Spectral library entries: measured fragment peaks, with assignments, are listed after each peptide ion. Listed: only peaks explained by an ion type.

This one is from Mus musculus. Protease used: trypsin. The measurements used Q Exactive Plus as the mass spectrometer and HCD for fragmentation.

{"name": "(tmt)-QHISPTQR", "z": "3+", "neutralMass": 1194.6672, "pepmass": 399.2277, "msms": [[101.071, 0.04, "Q immonium"], [110.071, 0.57, "H immonium"], [112.087, 0.04, "R-NH3 immonium"], [157.097, 0.05, "internal SP-CO"], [158.092, 0.09, "y1-NH3"], [173.127, 0.04, "internal IS-CO"], [175.118, 0.32, "y1"], [185.091, 0.05, "internal SP"], [201.123, 0.04, "internal IS"], [230.112, 0.05, "internal TQ"], [230.169, 0.25, "intact tag"], [248.146, 0.25, "b2^2+"], [251.141, 0.14, "y4^2+"], [286.151, 0.07, "y2-NH3"], [303.176, 0.05, "y2"], [304.688, 0.02, "b3^2+"], [309.154, 0.03, "internal PTQ-H2O"], [327.164, 0.02, "internal PTQ"], [330.232, 0.22, "a1"], [339.198, 0.03, "b4-H2O^2+"], [348.204, 0.15, "b4^2+"], [358.227, 0.85, "b1"], [387.196, 0.03, "y3-NH3"], [404.223, 0.15, "y3"], [467.290, 0.36, "a2"], [483.267, 0.06, "y4-H2O"], [484.249, 0.04, "y4-NH3"], [495.285, 1.00, "b2"], [501.275, 0.52, "y4"], [571.279, 0.05, "y5-NH3"], [588.307, 0.56, "y5"], [608.368, 0.03, "b3"], [701.393, 0.06, "y6"]]}
Estimated confidence: almost certain

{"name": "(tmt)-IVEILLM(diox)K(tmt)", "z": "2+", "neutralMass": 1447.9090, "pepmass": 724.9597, "msms": [[230.170, 1.00, "intact tag"], [315.258, 0.19, "a1"], [343.253, 0.34, "b1"], [376.275, 0.30, "y1"], [442.321, 0.10, "b2"], [539.305, 0.09, "y2"], [543.370, 0.03, "a3"], [571.364, 0.23, "b3"], [652.388, 0.10, "y3"], [684.447, 0.12, "b4"], [765.472, 0.10, "y4"], [797.523, 0.08, "b5"], [878.556, 0.04, "y5"], [1007.599, 0.08, "y6"], [1106.664, 0.11, "y7"]]}
Estimated confidence: highly likely

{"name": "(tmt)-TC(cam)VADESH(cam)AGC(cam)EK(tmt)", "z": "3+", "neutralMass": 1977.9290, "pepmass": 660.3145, "msms": [[102.055, 0.08, "E immonium"], [110.071, 0.35, "H immonium"], [133.042, 0.07, "C(cam) immonium"], [230.169, 1.00, "intact tag"], [254.123, 0.14, "internal SH(cam)-CO"], [266.123, 0.13, "internal H(cam)A"], [282.118, 0.16, "internal SH(cam)"], [303.221, 0.09, "a1"], [323.145, 0.17, "internal H(cam)AG"], [331.216, 0.21, "b1"], [376.273, 0.35, "y1"], [410.176, 0.10, "internal SH(cam)AG"], [491.246, 0.27, "b2"], [494.245, 0.25, "y6^2+"], [505.316, 0.18, "y2"], [537.761, 0.25, "y7^2+"], [562.319, 0.15, "a3"], [584.764, 0.17, "b8-H2O^2+"], [590.314, 0.20, "b3"], [593.276, 0.08, "y8-H2O^2+"], [593.769, 0.50, "b8^2+"], [602.281, 0.12, "y8^2+"], [629.286, 0.16, "b9^2+"], [654.642, 0.11, "precursor-NH3^3+"], [657.797, 0.09, "b10^2+"], [665.344, 0.17, "y3"], [695.313, 0.07, "y10^2+"], [722.366, 0.95, "y4"], [776.376, 0.76, "b5"], [793.402, 0.76, "y5"], [877.426, 0.08, "a6"], [905.418, 0.44, "b6"], [964.456, 0.10, "a7"], [974.439, 0.17, "b7-H2O"], [992.450, 0.47, "b7"]]}
Estimated confidence: highly likely

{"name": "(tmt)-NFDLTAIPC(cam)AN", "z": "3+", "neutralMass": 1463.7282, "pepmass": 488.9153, "msms": [[120.081, 0.12, "F immonium"], [133.043, 0.05, "C(cam) immonium"], [133.060, 0.45, "y1"], [187.071, 0.06, "y2-NH3"], [204.097, 0.05, "y2"], [230.169, 0.16, "intact tag"], [316.216, 0.03, "a1"], [329.127, 0.17, "internal PC(cam)A"], [344.212, 0.23, "b1"], [347.102, 0.04, "y3-NH3"], [364.127, 0.06, "y3"], [444.153, 0.09, "y4-NH3"], [461.180, 0.18, "y4"], [463.285, 0.06, "a2"], [491.280, 0.19, "b2"], [606.307, 1.00, "b3"], [691.393, 0.03, "a4"], [719.390, 0.22, "b4"], [802.426, 0.15, "b5-H2O"], [863.476, 0.03, "a6"], [873.462, 0.07, "b6-H2O"], [891.475, 0.16, "b6"]]}
Estimated confidence: almost certain